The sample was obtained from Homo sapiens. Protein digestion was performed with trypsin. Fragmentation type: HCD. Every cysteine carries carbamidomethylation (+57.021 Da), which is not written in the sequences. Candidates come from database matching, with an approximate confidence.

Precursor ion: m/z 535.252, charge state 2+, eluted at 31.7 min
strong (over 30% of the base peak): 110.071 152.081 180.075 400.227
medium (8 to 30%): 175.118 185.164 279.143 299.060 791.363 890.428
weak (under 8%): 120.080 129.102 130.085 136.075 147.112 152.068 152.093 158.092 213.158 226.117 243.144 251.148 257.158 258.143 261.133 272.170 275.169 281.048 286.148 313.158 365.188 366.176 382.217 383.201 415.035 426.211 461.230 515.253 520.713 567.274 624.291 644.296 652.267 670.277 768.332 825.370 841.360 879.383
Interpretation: [Acetyl]-HVFEDPQR
Reliability: 0.99
Modified residues: acetylation on the N-terminus
Formula: C47H68N14O15
Labelled peaks:
| m/z | ion |
|---|---|
| 175.118 | y(1) |
| 400.227 | y(3) |
| 515.253 | y(4) |
| 644.296 | y(5) |
| 791.363 | y(6) |
| 890.428 | y(7) |
| 180.075 | b(1) |
| 279.143 | b(2) |
| 426.211 | b(3) |
| 670.277 | b(5) |
| 158.092 | y(1)-NH3 |
| 286.148 | y(2)-NH3 |
| 382.217 | y(3)-H2O |
| 383.201 | y(3)-NH3 |
| 261.133 | b(2)-H2O |
| 652.267 | b(5)-H2O |
| 152.081 | a(1) |
| 251.148 | a(2) |
| 226.117 | internal PQ |
| 110.071 | H immonium |
| 120.080 | F immonium |